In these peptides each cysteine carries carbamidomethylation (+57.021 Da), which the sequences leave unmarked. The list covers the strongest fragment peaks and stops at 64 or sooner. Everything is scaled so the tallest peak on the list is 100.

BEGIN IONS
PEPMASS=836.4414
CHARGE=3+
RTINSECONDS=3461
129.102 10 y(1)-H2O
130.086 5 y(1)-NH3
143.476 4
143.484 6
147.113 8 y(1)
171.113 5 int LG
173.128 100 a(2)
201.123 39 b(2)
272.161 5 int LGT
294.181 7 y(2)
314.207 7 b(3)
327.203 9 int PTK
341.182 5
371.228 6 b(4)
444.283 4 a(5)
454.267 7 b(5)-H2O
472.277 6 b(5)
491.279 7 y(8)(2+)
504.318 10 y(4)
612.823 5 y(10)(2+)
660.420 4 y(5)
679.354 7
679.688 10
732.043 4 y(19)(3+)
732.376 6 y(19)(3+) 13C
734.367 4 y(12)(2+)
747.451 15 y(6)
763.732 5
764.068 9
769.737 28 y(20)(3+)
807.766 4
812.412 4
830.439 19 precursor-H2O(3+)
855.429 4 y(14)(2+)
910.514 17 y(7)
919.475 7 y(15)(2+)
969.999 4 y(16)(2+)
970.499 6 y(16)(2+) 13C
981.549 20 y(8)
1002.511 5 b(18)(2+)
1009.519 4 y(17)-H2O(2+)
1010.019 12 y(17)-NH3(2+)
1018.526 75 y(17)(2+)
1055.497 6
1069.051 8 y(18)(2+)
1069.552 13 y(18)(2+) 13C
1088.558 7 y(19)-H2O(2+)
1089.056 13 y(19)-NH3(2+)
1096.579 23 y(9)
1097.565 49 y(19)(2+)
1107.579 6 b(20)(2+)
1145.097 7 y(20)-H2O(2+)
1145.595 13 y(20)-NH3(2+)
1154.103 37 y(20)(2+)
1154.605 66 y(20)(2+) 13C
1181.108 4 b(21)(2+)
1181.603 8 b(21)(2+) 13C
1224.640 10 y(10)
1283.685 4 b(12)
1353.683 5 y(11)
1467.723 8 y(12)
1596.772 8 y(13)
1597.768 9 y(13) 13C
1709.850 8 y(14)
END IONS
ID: SILGTPTKLENEQDAYSRPLFK (confident, 99%)
Formula: C112H179N29O36; Monoisotopic mass: 2506.3068 Da; Mass error: -1.7 ppm; Intensity explained: 93%; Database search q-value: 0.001; From protein: Condensin complex subunit 1 (dpy-28, Q9U2M1); Observed mass: 2506.302 Da; Residues the ladder does not order: S1-I2, P19-L20

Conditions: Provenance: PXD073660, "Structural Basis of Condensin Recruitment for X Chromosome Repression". In terms of species, the sample is from Caenorhabditis elegans. Enzymatic digestion was performed using trypsin. The measurements were made on Orbitrap Ascend.